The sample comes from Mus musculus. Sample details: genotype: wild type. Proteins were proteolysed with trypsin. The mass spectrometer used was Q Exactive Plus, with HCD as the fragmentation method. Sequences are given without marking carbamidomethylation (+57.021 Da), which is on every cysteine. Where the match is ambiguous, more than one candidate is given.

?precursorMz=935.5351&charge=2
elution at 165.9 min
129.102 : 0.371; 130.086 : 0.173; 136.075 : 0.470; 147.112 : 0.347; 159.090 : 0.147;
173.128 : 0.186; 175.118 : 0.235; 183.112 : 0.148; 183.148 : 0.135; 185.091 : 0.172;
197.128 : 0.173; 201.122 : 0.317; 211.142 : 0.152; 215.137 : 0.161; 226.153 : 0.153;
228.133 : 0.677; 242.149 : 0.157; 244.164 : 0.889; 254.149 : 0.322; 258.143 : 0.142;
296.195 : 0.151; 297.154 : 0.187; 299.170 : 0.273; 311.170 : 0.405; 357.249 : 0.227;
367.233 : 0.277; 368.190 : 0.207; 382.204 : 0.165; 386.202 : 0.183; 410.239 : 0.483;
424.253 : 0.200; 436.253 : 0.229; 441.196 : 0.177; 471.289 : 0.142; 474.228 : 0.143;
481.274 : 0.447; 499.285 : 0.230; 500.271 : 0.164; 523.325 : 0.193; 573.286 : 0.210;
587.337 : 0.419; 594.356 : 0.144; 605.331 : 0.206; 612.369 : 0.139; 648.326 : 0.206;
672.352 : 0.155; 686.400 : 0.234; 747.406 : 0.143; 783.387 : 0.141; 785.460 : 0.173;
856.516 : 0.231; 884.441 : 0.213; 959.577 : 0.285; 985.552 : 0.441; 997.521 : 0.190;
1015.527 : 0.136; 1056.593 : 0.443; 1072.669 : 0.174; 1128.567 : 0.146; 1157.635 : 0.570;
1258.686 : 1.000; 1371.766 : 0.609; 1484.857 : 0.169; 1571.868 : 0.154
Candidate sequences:
1) AGVASLLTTAEAVVTEIPK (confident)
Chemical formula: C83H144N20O28 | Theoretical neutral mass: 1869.0459 Da | Intensity explained: 61% | Bond coverage: 14 of 18 | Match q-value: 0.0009 | Protein match: 60 kDa heat shock protein, mitochondrial (Hspd1, P63038) | Protein positions: 533-551 | Protein's organism: Mus musculus | Measured neutral mass: 1869.056 Da | Stretches of unproven order: A1-V3, A12-V13, T15-E16
Interpreted peaks: 129.102 (y1-H2O), 130.086 (y1-NH3), 147.112 (y1), 173.128 (int(SL-CO)), 183.112 (int(SL-H2O)), 183.148 (int(IP-CO)), 197.128 (int(LT-H2O)), 201.122 (int(SL)), 211.142 (int(IP)), 215.137 (int(LT)), 226.153 (y2-H2O), 228.133 (b3), 244.164 (y2), 258.143 (int(VAS)), 299.170 (b4), 357.249 (y3), 368.190 (b5-H2O), 386.202 (b5), 471.289 (a6), 481.274 (b6-H2O), 499.285 (b6), 587.337 (y5), 594.356 (b7-H2O), 612.369 (b7), 686.400 (y6), 856.516 (y8), 985.552 (y9), 1056.593 (y10), 1157.635 (y11), 1258.686 (y12), 1371.766 (y13), 1484.857 (y14), 1571.868 (y15)